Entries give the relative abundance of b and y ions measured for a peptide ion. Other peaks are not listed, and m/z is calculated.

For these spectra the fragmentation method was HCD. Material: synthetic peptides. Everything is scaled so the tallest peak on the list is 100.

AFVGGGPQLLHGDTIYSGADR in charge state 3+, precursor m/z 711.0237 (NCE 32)
```
x=175.119 y=17 = y1+
x=219.113 y=100 = b2+
x=290.146 y=2 = y2+
x=318.181 y=6 = b3+
x=361.183 y=1 = y3+
x=375.203 y=2 = b4+
x=418.204 y=7 = y4+
x=505.237 y=15 = y5+
x=596.273 y=10 = y11++
x=652.815 y=3 = y12++
x=668.300 y=19 = y6+
x=709.357 y=4 = y13++
x=773.386 y=1 = y14++
x=781.384 y=4 = y7+
x=821.913 y=17 = y15++
x=850.424 y=12 = y16++
x=878.934 y=20 = y17++
x=882.432 y=13 = y8+
x=907.445 y=92 = y18++
x=956.979 y=39 = y19++
x=997.458 y=5 = y9+
x=1054.480 y=33 = y10+
x=1191.539 y=39 = y11+
x=1304.623 y=17 = y12+
x=1417.707 y=5 = y13+
```

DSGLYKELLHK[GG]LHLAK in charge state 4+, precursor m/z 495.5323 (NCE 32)
```
x=147.113 y=32 = y1+
x=203.066 y=28 = b2+
x=218.150 y=23 = y2+
x=260.088 y=10 = b3+
x=320.863 y=14 = y7+++
x=331.234 y=12 = y3+
x=358.557 y=5 = y8+++
x=373.172 y=4 = b4+
x=396.252 y=4 = y9+++
x=412.261 y=9 = y6++
x=439.266 y=5 = y10+++
x=468.293 y=14 = y4+
x=480.791 y=45 = y7++
x=481.965 y=9 = y11+++
x=536.235 y=3 = b5+
x=536.319 y=49 = y12+++
x=537.333 y=20 = y8++
x=574.014 y=22 = y13+++
x=581.377 y=16 = y5+
x=593.021 y=100 = y14+++
x=593.875 y=13 = y9++
x=622.032 y=32 = y15+++
x=658.396 y=33 = y10++
x=722.443 y=37 = y11++
x=793.373 y=10 = b7+
x=803.975 y=31 = y12++
x=823.515 y=18 = y6+
x=906.457 y=8 = b8+
x=960.574 y=7 = y7+
x=1019.541 y=6 = b9+
```

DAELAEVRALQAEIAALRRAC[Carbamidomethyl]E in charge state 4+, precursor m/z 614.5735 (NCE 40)
```
x=148.060 y=6 = y1+
x=187.071 y=54 = b2+
x=308.091 y=3 = y2+
x=316.114 y=33 = b3+
x=429.198 y=3 = b4+
x=438.229 y=2 = y7++
x=473.748 y=2 = y8++
x=530.290 y=22 = y9++
x=535.229 y=3 = y4+
x=576.649 y=5 = y15+++
x=594.811 y=4 = y10++
x=609.672 y=58 = y16+++
x=630.330 y=9 = y11++
x=652.686 y=28 = y17+++
x=676.365 y=88 = y18+++
x=694.359 y=8 = y12++
x=714.060 y=100 = y19+++
x=750.901 y=7 = y13++
x=757.074 y=65 = y20+++
x=786.420 y=18 = y14++
```

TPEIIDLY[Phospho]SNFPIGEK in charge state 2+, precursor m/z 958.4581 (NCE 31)
```
x=147.113 y=5 = y1+
x=199.108 y=35 = b2+
x=328.150 y=97 = b3+
x=333.177 y=30 = y3+
x=441.234 y=61 = b4+
x=543.314 y=100 = y5+
x=554.318 y=10 = b5+
x=669.345 y=23 = b6+
x=690.382 y=19 = y6+
x=804.425 y=7 = y7+
x=891.457 y=28 = y8+
x=1134.487 y=34 = y9+
x=1247.571 y=31 = y10+
x=1362.598 y=75 = y11+
x=1475.682 y=57 = y12+
```

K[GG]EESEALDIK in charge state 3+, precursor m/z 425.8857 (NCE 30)
```
x=147.113 y=53 = y1+
x=186.598 y=2 = b2++
x=244.658 y=6 = y4++
x=260.197 y=100 = y2+
x=280.176 y=5 = y5++
x=372.188 y=32 = b2+
x=375.224 y=54 = y3+
x=388.213 y=5 = y7++
x=488.308 y=62 = y4+
x=501.230 y=35 = b3+
x=559.345 y=98 = y5+
x=588.262 y=28 = b4+
x=688.388 y=23 = y6+
x=717.305 y=24 = b5+
x=775.420 y=27 = y7+
x=788.342 y=12 = b6+
x=904.462 y=3 = y8+
```

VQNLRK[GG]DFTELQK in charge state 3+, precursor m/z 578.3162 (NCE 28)
```
x=147.113 y=4 = y1+
x=228.134 y=17 = b2+
x=275.171 y=3 = y2+
x=342.177 y=3 = b3+
x=388.255 y=3 = y3+
x=427.254 y=1 = b6++
x=484.767 y=3 = b7++
x=517.298 y=2 = y4+
x=618.346 y=6 = y5+
x=639.844 y=7 = y9++
x=673.347 y=2 = b10++
x=696.386 y=10 = y10++
x=729.889 y=1 = b11++
x=753.407 y=100 = y11++
x=765.414 y=5 = y6+
x=793.918 y=3 = b12++
x=817.436 y=39 = y12++
x=880.441 y=3 = y7+
x=1122.579 y=2 = y8+
```

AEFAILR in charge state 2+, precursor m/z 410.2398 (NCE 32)
```
x=175.119 y=26 = y1+
x=201.087 y=32 = b2+
x=288.203 y=17 = y2+
x=348.155 y=4 = b3+
x=401.287 y=30 = y3+
x=472.324 y=57 = y4+
x=619.393 y=100 = y5+
x=748.435 y=7 = y6+
```